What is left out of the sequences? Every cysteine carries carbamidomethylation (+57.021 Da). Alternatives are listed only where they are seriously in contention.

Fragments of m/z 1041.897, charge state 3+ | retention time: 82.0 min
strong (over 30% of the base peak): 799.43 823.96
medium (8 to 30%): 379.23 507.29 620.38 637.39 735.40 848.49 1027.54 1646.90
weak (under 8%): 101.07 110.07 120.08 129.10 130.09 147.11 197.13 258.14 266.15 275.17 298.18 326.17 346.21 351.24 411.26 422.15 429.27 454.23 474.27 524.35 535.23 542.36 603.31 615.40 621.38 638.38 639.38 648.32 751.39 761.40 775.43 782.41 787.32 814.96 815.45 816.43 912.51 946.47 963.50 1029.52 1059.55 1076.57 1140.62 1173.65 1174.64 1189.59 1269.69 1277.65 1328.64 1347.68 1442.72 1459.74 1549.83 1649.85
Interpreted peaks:
ion	m/z
y1	147.11
y2	275.17
y3	346.21
y4	474.27
y5	603.31
y7	799.43
y8	912.51
y9	1027.54
y10	1140.62
y14²⁺	775.43
y15	1646.90
y15²⁺	823.96
b4	429.27
b5	542.36
b7	816.43
b8	963.50
b9	1076.57
b11	1277.65
y1-H2O	129.10
y1-NH3	130.09
y2-NH3	258.14
y7-NH3	782.41
y15-H2O²⁺	814.96
y15-NH3²⁺	815.45
b2-H2O	197.13
b3-H2O	298.18
b4-H2O	411.26
b5-H2O	524.35
b6-H2O	638.38
b6-NH3	639.38
b8-NH3	946.47
b9-NH3	1059.55
internal-PPA	266.15
internal-DIP	326.17
internal-IPPA	379.23
internal-NCF	422.15
internal-PVEQ	454.23
internal-PPALQ	507.29
internal-INCF	535.23
immonium Q	101.07
immonium F	120.08
Best candidate: ITTIINCFINSSIPPALQIDIPVEQAQK
Reliability: 0.99
Runners-up: none
Mods: only the fixed ones | Elemental formula: C140H231N35O43S | Theoretical neutral mass: 3122.6686 Da | Explained intensity: 79% | Protein match: Regulator of G-protein signaling 22 (RGS22, Q8NE09) | Order not fixed by the main ion series: I1-I4, N6-C7, N10-S11, S12-I13, P15-Q18, P22-V23

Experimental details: The sample was sourced from Homo sapiens. Recorded for this sample: material: ejaculated spermatozoa. Protein digestion was performed with trypsin. Fragmentation used: HCD.